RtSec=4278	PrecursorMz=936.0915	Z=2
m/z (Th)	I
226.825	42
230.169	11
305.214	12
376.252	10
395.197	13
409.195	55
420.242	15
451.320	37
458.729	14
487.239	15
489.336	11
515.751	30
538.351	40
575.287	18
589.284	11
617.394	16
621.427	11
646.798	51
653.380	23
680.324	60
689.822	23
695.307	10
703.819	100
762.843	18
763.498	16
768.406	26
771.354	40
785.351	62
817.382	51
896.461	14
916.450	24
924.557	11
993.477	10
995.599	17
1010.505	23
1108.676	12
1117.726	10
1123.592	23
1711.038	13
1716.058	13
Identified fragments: 451.320 [y1], 621.427 [y3], 763.498 [y5], 1117.726 [y9], 376.252 [b1], 489.336 [b2], 617.394 [b3], 924.557 [b6], 995.599 [b7], 1108.676 [b8], 305.214 [intact tag]
Candidate: [TMTpro]-AIQHGLAIAAGIK[TMTpro]
Confidence in the match: 0.99
Mods: a TMTpro tag on the N-terminus and a TMTpro tag on K13; Formula: C73[13C]14H149N19[15N]4O21; Calculated monoisotopic mass: 1870.1649 Da; Precursor error: +1.9 ppm; Share of listed intensity explained: 16%; Neutral mass: 1870.168 Da; Residues whose order the peaks leave open: G5-L6, G11-I12
Looks chimeric with: [TMTpro]-DM[Oxidation]EHVGGFDNFILNQDDSK[TMTpro], charge 3, m/z 935.79; its peaks: 538.351 [y2], 653.380 [y3], 768.406 [y4], 896.461 [y5], 1010.505 [y6], 1123.592 [y7]

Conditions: Peptides were generated by digestion with trypsin. Which instrument? Orbitrap Fusion Lumos.